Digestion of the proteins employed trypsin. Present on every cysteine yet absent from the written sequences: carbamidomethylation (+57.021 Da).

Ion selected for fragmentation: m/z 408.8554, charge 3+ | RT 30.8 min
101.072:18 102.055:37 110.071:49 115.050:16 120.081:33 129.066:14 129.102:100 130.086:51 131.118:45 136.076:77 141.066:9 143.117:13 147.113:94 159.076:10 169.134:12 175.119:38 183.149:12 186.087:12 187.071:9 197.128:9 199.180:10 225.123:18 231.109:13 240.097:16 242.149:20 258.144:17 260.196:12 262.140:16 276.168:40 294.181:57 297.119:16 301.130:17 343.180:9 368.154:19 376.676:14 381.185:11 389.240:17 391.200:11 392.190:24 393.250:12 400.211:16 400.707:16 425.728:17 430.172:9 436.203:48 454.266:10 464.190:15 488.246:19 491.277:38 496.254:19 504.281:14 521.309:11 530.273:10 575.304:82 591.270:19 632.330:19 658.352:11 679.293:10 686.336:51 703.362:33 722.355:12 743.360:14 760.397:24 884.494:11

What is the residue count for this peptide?
The peptide is 10 residues long.

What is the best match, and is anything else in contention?
YYHEPVSSDK (prob. 98%)

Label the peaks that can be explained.
147.113: y1 | 262.140: y2 | 436.203: y4 | 632.330: y6 | 381.185: y7++ | 464.190: b3 | 297.119: b4++ | 129.102: y1-H2O | 130.086: y1-NH3 | 743.360: y7-H2O | 430.172: internal YHE | 102.055: immonium E | 110.071: immonium H | 136.076: immonium Y

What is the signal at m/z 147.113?
m/z 147.113 represents y1, namely the last residue (K), charge 1+.

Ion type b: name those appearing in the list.
b3 and b4.